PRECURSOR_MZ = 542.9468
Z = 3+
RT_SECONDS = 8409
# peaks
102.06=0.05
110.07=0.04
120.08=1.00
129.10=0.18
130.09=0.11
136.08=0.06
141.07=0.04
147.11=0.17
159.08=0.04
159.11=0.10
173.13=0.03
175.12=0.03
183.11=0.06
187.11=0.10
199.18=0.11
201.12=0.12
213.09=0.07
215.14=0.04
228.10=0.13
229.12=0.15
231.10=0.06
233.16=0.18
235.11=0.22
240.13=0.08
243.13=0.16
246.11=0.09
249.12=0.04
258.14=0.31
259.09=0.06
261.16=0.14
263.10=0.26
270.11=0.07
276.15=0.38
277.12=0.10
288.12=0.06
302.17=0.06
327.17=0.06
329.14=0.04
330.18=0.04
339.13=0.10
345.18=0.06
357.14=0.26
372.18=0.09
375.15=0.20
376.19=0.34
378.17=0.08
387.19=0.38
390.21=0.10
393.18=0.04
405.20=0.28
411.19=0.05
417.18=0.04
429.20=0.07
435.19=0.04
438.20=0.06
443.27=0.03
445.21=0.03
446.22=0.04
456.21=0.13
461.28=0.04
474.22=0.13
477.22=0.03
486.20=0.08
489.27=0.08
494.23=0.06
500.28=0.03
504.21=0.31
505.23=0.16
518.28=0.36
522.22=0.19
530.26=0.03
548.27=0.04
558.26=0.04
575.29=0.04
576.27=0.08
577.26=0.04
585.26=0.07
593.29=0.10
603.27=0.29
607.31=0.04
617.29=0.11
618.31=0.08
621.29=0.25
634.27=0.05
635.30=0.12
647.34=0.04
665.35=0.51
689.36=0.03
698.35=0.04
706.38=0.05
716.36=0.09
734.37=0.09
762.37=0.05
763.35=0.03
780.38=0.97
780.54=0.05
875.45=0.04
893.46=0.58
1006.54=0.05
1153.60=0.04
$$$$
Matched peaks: 147.11 is y1, 276.15 is y2, 405.20 is y3, 518.28 is y4, 665.35 is y5, 780.38 is y6, 893.46 is y7, 1006.54 is y8, 187.11 is b2, 345.18 is b4, 474.22 is b5, 621.29 is b6, 734.37 is b7, 129.10 is y1-H2O, 130.09 is y1-NH3, 258.14 is y2-H2O, 387.19 is y3-H2O, 500.28 is y4-H2O, 647.34 is y5-H2O, 762.37 is y6-H2O, 763.35 is y6-NH3, 875.45 is y7-H2O, 327.17 is b4-H2O, 456.21 is b5-H2O, 603.27 is b6-H2O, 716.36 is b7-H2O, 159.11 is a2, 446.22 is a5, 593.29 is a6, 706.38 is a7, 141.07 is internal GT-H2O, 159.08 is internal GT, 201.12 is internal ID-CO, 213.09 is internal TE-H2O, 215.14 is internal LE-CO, 228.10 is internal SGT-H2O, 229.12 is internal ID, 231.10 is internal TE, 233.16 is internal FI-CO, 235.11 is internal DF-CO, 243.13 is internal LE, 246.11 is internal SGT, 249.12 is internal EF-CO, 259.09 is internal EE, 261.16 is internal FI, 263.10 is internal DF, 270.11 is internal GTE-H2O, 277.12 is internal EF, 288.12 is internal GTE, 372.18 is internal LEE, 375.15 is internal SGTE, 376.19 is internal IDF, 378.17 is internal TEF, 435.19 is internal GTEF, 489.27 is internal FIID, 505.23 is internal DFLE, 102.06 is imm(E), 120.08 is imm(F)
Proposed peptide: VSGTEFIIDFLEEK, 0.99
PTMs: none
Theoretical neutral mass: 1625.8189 Da
Error: -0.2 ppm
Bond coverage: 11 of 13
Protein: Failed axon connections homolog (Faxc, Q3UMF9)
Location: 157-170

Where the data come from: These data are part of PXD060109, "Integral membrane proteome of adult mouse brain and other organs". Source organism: Mus musculus. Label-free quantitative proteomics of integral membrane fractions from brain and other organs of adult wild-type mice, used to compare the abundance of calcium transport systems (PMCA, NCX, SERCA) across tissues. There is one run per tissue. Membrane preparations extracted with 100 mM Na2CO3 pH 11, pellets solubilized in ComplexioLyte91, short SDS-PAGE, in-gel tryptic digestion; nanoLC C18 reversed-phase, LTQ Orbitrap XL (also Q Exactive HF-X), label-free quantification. The sample: genotype: wild type; material: bladder; extract: integral membrane fraction (carbonate-extracted); time: adult. The peptides result from digestion with trypsin.